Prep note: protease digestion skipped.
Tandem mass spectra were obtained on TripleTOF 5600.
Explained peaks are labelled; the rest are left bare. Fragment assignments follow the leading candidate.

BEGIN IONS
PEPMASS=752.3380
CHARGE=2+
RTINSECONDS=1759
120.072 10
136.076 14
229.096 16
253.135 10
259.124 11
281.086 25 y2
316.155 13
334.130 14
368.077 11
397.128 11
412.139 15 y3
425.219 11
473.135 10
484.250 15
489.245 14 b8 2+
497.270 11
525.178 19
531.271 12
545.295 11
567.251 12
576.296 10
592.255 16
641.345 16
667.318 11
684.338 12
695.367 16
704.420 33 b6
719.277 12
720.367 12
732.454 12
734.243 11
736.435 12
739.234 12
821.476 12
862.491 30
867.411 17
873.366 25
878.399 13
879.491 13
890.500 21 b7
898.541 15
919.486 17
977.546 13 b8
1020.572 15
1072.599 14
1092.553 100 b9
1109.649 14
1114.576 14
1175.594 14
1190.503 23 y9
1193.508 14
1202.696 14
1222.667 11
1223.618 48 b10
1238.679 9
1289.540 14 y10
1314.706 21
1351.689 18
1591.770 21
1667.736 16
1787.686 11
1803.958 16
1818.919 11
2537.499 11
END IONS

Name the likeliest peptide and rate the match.
1) TLVRSFWSDMM(ox)D 0.98